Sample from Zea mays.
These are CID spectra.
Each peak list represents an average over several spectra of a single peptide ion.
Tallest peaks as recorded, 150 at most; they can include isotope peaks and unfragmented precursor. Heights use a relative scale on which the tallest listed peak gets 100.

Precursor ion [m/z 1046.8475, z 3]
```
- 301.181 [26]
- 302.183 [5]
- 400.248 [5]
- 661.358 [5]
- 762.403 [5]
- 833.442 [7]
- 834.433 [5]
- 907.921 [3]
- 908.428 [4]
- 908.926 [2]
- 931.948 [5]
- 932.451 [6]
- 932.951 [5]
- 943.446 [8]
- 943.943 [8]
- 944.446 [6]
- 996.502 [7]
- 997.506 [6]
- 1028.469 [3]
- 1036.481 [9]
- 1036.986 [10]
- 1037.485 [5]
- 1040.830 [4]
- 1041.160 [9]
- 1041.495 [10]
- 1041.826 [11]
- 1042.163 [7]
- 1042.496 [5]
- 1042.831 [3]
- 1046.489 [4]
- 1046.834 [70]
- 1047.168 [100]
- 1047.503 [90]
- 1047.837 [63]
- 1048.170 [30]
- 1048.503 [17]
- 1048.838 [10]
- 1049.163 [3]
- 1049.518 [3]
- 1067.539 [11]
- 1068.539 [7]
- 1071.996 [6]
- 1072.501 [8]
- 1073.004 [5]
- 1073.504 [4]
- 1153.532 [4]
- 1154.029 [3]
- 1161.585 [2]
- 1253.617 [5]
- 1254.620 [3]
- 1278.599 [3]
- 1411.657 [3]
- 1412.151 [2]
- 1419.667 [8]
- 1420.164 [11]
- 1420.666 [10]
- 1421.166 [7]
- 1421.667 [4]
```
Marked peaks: 1047.168 [prec+++ 13C], 1047.503 [prec+++ 13C2], 1046.834 [prec+++], 1047.837 [prec+++ 13C3], 301.181 [y3+], 1067.539 [y10+], 1420.164 [b26++ 13C], 1041.826 [prec-NH3+++ 13C2], 1041.495 [prec-NH3+++ 13C], 1420.666 [b26++ 13C2], 1036.986 [b19++ 13C], 1041.160 [prec-NH3+++], 1036.481 [b19++], 943.943 [b18++ 13C], 943.446 [b18++], 1072.501 [b20++ 13C], 1419.667 [b26++], 1042.163 [prec-NH3+++ 13C3], 996.502 [y9+], 1068.539 [y10+ 13C], 1421.166 [b26++ 13C3], 833.442 [y8+], 932.451 [y17++ 13C], 1071.996 [b20++], 944.446 [b18++ 13C2], 997.506 [y9+ 13C], 1073.004 [b20++ 13C2], 931.948 [y17++], 400.248 [y4+], 302.183 [y3+ 13C], 1253.617 [y11+], 1037.485 [b19++ 13C2], 834.433 [y8+ 13C], 762.403 [y7+], 661.358 [y6+], 932.951 [y17++ 13C2], 908.428 [b17++ 13C], 1073.504 [b20++ 13C3], 1040.830 [prec-H2O+++], 1153.532 [b21++], 1254.620 [y11+ 13C], 1154.029 [b21++ 13C], 907.921 [b17++], 908.926 [b17++ 13C2], 1161.585 [b11+]
Interpretation: GPIENLADHLTDPVNNNAWAYATNFVPGK
ID confidence: fairly confident, 90%
Not ruled out: none
Modified residues: none; Matched intensity: 87%; Bonds covered: 11 of 28; Protein: Chlorophyll a-b binding protein 48, chloroplastic (CAB48, Q00827); Protein positions: 236-264; Order not shown by the fragments: G1-T11, P13-N17, N24-F25, P27-K29